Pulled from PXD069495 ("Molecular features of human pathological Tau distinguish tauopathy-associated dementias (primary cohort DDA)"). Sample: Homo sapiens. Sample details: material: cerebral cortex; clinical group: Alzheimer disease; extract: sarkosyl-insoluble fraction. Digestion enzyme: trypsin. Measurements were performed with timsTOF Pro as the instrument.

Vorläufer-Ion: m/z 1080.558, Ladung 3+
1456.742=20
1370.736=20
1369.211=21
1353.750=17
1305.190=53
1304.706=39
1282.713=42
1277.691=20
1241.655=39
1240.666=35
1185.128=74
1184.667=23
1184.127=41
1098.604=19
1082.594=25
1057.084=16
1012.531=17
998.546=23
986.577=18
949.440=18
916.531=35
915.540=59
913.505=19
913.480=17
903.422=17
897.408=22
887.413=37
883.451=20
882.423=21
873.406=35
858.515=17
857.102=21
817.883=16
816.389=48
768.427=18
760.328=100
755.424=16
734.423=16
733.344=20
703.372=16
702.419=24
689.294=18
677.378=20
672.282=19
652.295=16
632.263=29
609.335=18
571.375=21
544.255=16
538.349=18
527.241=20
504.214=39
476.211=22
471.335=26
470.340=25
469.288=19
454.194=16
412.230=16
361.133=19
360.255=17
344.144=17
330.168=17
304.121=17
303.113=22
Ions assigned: 538.349 y4; 1082.594 y9; 1282.713 y11; 1353.750 y12; 677.378 y12++; 1184.127 y21++; 1240.666 y22++; 1304.706 y24++; 330.168 b3; 504.214 b4; 632.263 b5; 689.294 b6; 760.328 b7; 873.406 b8
Likeliest peptide: TDIC[Propionamide]QGALGDC[Propionamide]WLLAAIASLTLNDTLLHR (0.90)
Calculated monoisotopic mass: 3238.6479 Da
Protein: Calpain-1 catalytic subunit (CAPN1, P07384)
Position in protein: 105-133
Neutral mass: 3238.652 Da
Stretches of unproven order: T1-I3, G9-I17, S19-L20, T21-T25, L26-R29
Probably mixed in: SENVQDLLLLDVTPLSLGIETAGGVMTPLIK [z=3] - 702.419 y6; 858.515 y8; 915.540 y9; 986.577 y10; 1012.531 b9